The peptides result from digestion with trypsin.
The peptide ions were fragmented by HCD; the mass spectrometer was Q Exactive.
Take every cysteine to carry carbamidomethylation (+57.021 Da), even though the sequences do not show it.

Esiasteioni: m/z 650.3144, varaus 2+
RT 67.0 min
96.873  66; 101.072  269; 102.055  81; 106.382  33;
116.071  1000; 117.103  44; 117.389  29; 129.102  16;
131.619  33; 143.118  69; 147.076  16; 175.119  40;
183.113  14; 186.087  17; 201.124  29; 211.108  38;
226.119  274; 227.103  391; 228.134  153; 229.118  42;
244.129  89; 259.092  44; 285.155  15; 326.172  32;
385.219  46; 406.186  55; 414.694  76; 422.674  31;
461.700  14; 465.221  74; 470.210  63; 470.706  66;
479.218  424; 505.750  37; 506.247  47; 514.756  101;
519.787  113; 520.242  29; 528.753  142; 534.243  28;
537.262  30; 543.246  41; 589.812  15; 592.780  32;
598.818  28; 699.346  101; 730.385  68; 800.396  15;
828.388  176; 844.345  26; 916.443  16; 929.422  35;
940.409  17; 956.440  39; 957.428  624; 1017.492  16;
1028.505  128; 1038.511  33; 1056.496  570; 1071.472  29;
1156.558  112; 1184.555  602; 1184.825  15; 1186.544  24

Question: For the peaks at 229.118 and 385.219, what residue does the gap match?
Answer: Peak-to-peak difference 156.101; matches arginine (R), residue mass 156.101.

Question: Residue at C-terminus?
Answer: P, that is, proline.

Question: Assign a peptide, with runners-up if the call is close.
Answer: LDREGQEEVQP (prob. 0.99)

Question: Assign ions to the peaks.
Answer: y1 (116.071), y2 (244.129), y10 (1186.544), b2 (229.118), b3 (385.219), b6 (699.346), b7 (828.388), b7 2+ (414.694), b8 (957.428), b8 2+ (479.218), b9 (1056.496), b9 2+ (528.753), b10 (1184.555), b10 2+ (592.780), y2-H2O (226.119), y2-NH3 (227.103), y3-NH3 (326.172), b2-H2O (211.108), b7-NH3 2+ (406.186), b8-NH3 (940.409), b8-H2O 2+ (470.210), b8-NH3 2+ (470.706), b9-NH3 2+ (520.242), a2 (201.124), a7 (800.396), a9 (1028.505), a10 (1156.558), GQ internal (186.087), VQ internal (228.134), EE internal (259.092), imm. Q (101.072), imm. E (102.055)